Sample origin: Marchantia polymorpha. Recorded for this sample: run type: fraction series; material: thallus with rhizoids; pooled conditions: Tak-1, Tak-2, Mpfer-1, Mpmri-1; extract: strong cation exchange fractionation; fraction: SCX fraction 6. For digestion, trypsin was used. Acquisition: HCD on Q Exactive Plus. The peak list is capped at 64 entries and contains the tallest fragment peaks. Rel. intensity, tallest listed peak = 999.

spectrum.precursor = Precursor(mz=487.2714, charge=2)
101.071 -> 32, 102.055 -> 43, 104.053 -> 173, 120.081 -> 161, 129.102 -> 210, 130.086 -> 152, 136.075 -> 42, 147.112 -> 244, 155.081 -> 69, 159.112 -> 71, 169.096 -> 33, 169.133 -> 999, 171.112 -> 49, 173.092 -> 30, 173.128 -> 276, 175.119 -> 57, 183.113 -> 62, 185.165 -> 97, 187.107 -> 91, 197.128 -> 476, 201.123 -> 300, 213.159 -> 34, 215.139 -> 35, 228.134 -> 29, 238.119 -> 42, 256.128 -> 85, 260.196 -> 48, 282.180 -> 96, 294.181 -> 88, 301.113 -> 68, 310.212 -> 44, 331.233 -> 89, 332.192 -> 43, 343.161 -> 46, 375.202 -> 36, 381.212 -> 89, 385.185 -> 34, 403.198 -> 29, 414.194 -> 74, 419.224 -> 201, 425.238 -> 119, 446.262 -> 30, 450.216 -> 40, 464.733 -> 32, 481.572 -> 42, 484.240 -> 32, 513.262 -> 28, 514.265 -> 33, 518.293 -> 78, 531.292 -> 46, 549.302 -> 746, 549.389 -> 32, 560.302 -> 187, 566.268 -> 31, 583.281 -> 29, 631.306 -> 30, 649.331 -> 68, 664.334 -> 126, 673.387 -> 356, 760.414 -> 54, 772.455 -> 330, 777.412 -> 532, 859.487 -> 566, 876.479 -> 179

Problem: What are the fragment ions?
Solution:
- a2, 169.133
- y5, 549.302
- y7, 777.412
- b2, 197.128
- y1, 147.112
- y1-H2O, 129.102
- y8, 876.479
- immonium F, 120.081
- y1-NH3, 130.086
- y6, 664.334
- b4, 425.238
- internal VL-CO, 185.165
- y3, 381.212
- y2, 294.181
- internal PAS, 256.128
- y5-H2O, 531.292
- b3, 310.212
- internal PAS-H2O, 238.119
- internal VL, 213.159
- internal PA, 169.096
- internal PASF, 403.198

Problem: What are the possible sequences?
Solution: {"PVLDPASFK": "99%"}

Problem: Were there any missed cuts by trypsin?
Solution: No missed sites.